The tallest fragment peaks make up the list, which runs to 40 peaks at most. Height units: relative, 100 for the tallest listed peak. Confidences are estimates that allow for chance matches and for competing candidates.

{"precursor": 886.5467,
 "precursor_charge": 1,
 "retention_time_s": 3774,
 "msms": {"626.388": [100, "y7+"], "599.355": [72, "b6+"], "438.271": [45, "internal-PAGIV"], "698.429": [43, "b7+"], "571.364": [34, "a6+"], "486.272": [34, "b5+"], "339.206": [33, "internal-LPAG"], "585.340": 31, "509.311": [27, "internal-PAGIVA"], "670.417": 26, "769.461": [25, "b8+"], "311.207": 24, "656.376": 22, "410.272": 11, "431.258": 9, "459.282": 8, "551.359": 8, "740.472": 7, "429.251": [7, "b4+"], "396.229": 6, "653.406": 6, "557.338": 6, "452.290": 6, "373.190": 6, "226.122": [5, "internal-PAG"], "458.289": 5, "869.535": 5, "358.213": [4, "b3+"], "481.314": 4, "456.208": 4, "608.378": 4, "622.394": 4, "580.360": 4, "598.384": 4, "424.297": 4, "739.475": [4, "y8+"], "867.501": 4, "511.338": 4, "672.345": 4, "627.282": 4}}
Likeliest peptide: FLPAGIVAV
ID confidence: 99%
Modified residues: none
Formula: C44H71N9O10
Mass error: +7.9 ppm
Explained intensity: 65%
Bond coverage: 8 of 8
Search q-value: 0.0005
Protein: Protein ecdysoneless homolog (ECD, O95905)

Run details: The sample material stems from Homo sapiens. Sample conditions: material: pancreatic islets; clinical group: non-diabetic donor; treatment: none (untreated); extract: HLA class I-bound peptides (W6/32 immunoprecipitation). Protease digestion: not performed. Run on timsTOF SCP.